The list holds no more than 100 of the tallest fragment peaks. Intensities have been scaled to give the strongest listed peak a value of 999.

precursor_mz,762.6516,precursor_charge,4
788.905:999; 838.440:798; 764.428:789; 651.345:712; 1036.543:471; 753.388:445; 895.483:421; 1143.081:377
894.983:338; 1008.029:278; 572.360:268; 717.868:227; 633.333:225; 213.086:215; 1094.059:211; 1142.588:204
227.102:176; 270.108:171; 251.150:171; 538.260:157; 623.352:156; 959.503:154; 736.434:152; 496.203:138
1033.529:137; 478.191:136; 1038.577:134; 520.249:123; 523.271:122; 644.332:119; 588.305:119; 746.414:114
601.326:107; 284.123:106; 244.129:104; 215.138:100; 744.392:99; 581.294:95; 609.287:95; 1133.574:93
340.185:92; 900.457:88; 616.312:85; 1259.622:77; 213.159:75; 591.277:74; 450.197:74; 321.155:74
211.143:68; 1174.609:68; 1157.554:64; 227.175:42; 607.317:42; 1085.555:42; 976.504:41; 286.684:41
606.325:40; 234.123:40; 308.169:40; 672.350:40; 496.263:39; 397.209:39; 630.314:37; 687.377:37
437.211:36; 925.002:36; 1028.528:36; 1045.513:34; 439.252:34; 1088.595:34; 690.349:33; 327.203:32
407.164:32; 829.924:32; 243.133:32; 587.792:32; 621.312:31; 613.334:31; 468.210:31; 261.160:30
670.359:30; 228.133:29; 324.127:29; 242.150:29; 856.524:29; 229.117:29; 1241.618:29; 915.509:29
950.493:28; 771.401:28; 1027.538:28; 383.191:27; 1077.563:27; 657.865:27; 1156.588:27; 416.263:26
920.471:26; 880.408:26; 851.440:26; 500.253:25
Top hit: LHGETLLPDGPELVAAFLEQETDVAARR
Probability: 99%
Modified residues: none
Share of listed intensity explained: 83%
Bonds covered: 19 of 27
From protein: Coatomer subunit beta (COPbeta, B7FZV8)
Location: 187-214
Organism: Phaeodactylum tricornutum
Peaks accounted for:
- 211.143: internal-LP
- 213.086: internal-PD
- 213.159: internal-LV
- 215.138: internal-TL
- 227.102: internal-PE
- 227.175: internal-LL
- 242.150: internal-VAA
- 243.133: internal-EL
- 251.150: b2
- 261.160: internal-FL
- 270.108: internal-PDG
- 284.123: internal-GPE
- 286.684: y5(2+)
- 308.169: b3
- 324.127: internal-HGE
- 340.185: internal-PEL
- 383.191: internal-LPDG
- 397.209: internal-GPEL
- 437.211: b4
- 439.252: internal-LLPD
- 496.203: internal-PDGPE
- 520.249: b5-H2O
- 523.271: y9(2+)
- 538.260: b5
- 572.360: y5
- 587.792: y10(2+)
- 609.287: internal-PDGPEL
- 621.312: b12-H2O(2+)
- 623.352: a6
- 630.314: b12(2+)
- 633.333: b6-H2O
- 644.332: y11(2+)
- 651.345: b6
- 670.359: y6-NH3
- 672.350: y18(3+)
- 717.868: y12(2+)
- 736.434: a7
- 746.414: b7-H2O
- 753.388: y13(2+)
- 764.428: b7
- 788.905: y14(2+)
- 829.924: y15-NH3(2+)
- 838.440: y15(2+)
- 894.983: y16(2+)
- 895.483: y16(2+) 13C
- 900.457: y8-NH3
- 950.493: y17-H2O(2+)
- 959.503: y17(2+)
- 976.504: b9
- 1008.029: y18(2+)
- 1033.529: b10
- 1036.543: y19(2+)
- 1094.059: y20(2+)
- 1133.574: y21-H2O(2+)
- 1142.588: y21(2+)
- 1143.081: y21(2+) 13C
- 1157.554: y10-NH3
- 1241.618: b12-H2O
- 1259.622: b12

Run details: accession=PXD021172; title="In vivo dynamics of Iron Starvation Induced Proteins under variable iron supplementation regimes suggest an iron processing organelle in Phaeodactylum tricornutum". The sample was sourced from Phaeodactylum tricornutum. Experimental condition: material: cells. The digestion used trypsin. Spectra were acquired on Q Exactive Plus.